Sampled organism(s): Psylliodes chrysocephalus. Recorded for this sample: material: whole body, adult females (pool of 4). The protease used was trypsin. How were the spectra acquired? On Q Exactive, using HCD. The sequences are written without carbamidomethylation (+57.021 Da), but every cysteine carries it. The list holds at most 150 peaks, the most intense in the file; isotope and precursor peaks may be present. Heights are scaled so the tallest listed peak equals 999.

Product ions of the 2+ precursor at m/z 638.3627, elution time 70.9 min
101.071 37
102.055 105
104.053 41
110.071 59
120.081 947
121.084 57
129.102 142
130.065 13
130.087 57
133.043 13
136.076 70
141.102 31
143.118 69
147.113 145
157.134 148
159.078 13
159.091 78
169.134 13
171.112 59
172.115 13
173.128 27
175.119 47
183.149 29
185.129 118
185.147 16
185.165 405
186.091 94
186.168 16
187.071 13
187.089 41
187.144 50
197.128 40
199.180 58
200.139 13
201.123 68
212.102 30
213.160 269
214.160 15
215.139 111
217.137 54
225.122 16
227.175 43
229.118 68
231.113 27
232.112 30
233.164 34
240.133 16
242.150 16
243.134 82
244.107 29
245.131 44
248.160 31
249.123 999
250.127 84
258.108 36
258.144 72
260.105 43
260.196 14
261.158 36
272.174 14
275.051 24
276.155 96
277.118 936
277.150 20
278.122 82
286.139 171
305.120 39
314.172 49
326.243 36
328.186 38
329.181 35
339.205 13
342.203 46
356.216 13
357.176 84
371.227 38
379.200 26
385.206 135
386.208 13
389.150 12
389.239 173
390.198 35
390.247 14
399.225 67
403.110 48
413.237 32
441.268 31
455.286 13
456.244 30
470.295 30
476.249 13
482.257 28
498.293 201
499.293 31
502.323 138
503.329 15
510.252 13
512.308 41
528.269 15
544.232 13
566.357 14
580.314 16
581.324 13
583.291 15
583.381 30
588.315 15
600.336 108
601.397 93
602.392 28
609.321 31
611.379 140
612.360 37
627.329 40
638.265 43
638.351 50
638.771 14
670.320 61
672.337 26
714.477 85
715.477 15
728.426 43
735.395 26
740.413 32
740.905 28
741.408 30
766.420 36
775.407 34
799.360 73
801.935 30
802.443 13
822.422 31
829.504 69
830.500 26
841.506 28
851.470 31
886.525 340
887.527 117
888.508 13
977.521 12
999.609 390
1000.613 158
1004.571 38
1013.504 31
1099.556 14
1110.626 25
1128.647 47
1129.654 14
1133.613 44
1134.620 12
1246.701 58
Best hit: FELGDIVIIEK (confident)
Modifications: none; Elemental formula: C60H98N12O18; Mass error: -1.1 ppm; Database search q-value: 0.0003; Observed mass: 1274.711 Da
Fragment assignments:
  102.055 E immonium
  120.081 F immonium
  121.084 F immonium isotope
  129.102 y1-H2O
  130.087 y1-NH3
  143.118 int. LG-CO
  147.113 y1
  171.112 int. LG
  172.115 int. LG isotope
  199.180 int. II-CO
  201.123 int. DI-CO
  215.139 int. EL-CO
  225.122 int. EL-H2O
  227.175 int. II
  229.118 int. DI
  243.134 int. EL
  249.123 a2
  250.127 a2 isotope
  258.144 y2-H2O
  276.155 y2
  277.118 b2
  278.122 b2 isotope
  286.139 int. LGD
  326.243 int. IVI
  328.186 int. DIV
  356.216 int. IIE
  371.227 y3-H2O
  385.206 int. GDIV
  386.208 int. GDIV isotope
  389.239 y3
  390.198 b3
  399.225 int. LGDI
  441.268 int. DIVI
  455.286 int. VIIE
  502.323 y4
  503.329 y4 isotope
  583.381 y5-H2O
  601.397 y5
  714.477 y6
  715.477 y6 isotope
  829.504 y7
  830.500 y7 isotope
  886.525 y8
  887.527 y8 isotope
  999.609 y9
  1000.613 y9 isotope
  1128.647 y10
  1129.654 y10 isotope
Probable second peptide in the scan: LVVADAVIEYLKPIQDK (3+), giving b2 213.160, b5 498.293, y5 600.336, y6 728.426, y8 1004.571, y9 1133.613, y10 1246.701